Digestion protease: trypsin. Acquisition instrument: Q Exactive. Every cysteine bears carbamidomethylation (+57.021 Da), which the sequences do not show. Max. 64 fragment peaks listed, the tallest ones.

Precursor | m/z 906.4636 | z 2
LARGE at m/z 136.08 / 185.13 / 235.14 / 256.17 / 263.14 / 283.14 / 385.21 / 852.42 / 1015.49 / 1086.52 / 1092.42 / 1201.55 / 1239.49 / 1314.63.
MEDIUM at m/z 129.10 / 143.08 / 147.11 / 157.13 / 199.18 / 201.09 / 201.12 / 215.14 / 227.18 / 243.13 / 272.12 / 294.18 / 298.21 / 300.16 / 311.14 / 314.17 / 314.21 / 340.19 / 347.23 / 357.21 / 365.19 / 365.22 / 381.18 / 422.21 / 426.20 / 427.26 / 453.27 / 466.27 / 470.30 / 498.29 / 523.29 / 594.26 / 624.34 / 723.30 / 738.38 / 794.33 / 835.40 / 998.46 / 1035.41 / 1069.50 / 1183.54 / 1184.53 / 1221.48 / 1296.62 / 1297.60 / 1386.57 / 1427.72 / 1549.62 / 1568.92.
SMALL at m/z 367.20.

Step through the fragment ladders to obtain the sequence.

The precursor m/z of 906.4636 at charge 2+ translates to a neutral mass of 1810.913 Da.

y ions: C-terminus first, starting mass water plus a proton (19.018):
y1 147.11: +128.09 = K
y2 294.18: +147.07 = F
y3 365.22: +71.04 = A
y4 466.27: +101.05 = T
y5 523.29: +57.02 = G
y6 624.34: +101.05 = T
y7 738.38: +114.04 = N
y8 852.42: +114.04 = N
y9 1015.49: +163.07 = Y
y10 1086.52: +71.03 = A
y11 1201.55: +115.03 = D
y12 1314.63: +113.08 = L/I
y13 1427.72: +113.09 = L/I
From the last y ion to the intact peptide (MH+): 384.20 = a gap, not read here

Stepping through the b ions from the N-terminus, beginning from a proton (1.007):
b2 185.13: +184.12 = possibly A + L/I (order not shown)
b3 256.17: +71.04 = A
b4 385.21: +129.04 = E
b5 498.29: +113.08 = L/I

Partial sequence: [gap 184.12]AELLDAYNNTGTAFK. L = Leu or Ile.

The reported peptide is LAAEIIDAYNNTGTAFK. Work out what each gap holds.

184.12 = LA (calculated 184.121)
Calculated mass 1810.910 Da; observed 1810.913 Da.

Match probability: 99%
Identified fragments: y12 = 1314.63 | y11 = 1201.55 | b4 = 385.21 | immonium Y = 136.08 | y10 = 1086.52 | y9 = 1015.49 | y8 = 852.42 | b2 = 185.13 | b3 = 256.17 | y13 = 1427.72 | int(AE) = 201.09 | int(AAE) = 272.12 | int(AEI) = 314.17 | y5 = 523.29 | a5 = 470.30 | a4 = 357.21 | y7 = 738.38 | y6 = 624.34 | b5 = 498.29 | y12-NH3 = 1297.60 | y4 = 466.27 | a2 = 157.13 | y2 = 294.18 | y1 = 147.11 | y12-H2O = 1296.62 | y10-NH3 = 1069.50 | y11-NH3 = 1184.53 | int(AA) = 143.08 | int(EI-CO) = 215.14 | int(EI) = 243.13 | y3 = 365.22 | int(AEII) = 427.26 | y1-H2O = 129.10 | int(II-CO) = 199.18 | int(II) = 227.18 | y11-H2O = 1183.54 | y8-NH3 = 835.40 | y9-NH3 = 998.46 | int(IDA) = 300.16 | b4-H2O = 367.20